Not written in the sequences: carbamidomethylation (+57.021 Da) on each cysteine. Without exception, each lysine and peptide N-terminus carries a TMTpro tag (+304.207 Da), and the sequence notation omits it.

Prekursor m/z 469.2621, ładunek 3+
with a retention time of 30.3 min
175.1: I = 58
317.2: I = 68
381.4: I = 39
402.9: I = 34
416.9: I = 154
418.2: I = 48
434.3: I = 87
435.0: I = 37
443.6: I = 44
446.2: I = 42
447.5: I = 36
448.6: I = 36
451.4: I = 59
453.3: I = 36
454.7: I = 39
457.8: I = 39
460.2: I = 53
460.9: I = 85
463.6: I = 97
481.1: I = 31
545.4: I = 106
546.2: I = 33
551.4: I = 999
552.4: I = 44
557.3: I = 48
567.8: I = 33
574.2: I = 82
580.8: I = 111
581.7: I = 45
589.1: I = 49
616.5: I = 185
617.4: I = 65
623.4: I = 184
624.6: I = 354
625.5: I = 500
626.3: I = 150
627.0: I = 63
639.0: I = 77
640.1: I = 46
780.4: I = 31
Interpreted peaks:
ion	m/z
y1 +R	175.1
y3 +AA	317.2
y4 +E	446.2
y5 +Q	574.2
b1 +L	418.2
b6^2	545.4
b7^2 +A	580.8
b8^2 +A	616.5
b4^2 or y7^2	416.9
Peptide: LREEQEAAR
Assignment confidence: firm, 99%
Not ruled out: n/a
Mods: only the fixed ones
Molecular formula: C52[13C]7H101N17[15N]2O20
Calculated mass: 1404.7646 Da
Mass error: -0.1 ppm
Matched intensity: 20%
Observed mass: 1404.764 Da

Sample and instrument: The origin of the sample is Homo sapiens. The sample: strain: HEK293; material: streptavidin pulldown of cell lysate; extract: biotinylated proteins (BASU proximity labelling, streptavidin enrichment); mixed conditions: ZIKV sfRNA-BoxB or control RNA motif, Zika virus or mock infection. The digesting enzyme was trypsin. The instrument was Q Exactive HF, and the fragmentation method was CID. The fragment scans are low resolution (about ±0.5 m/z).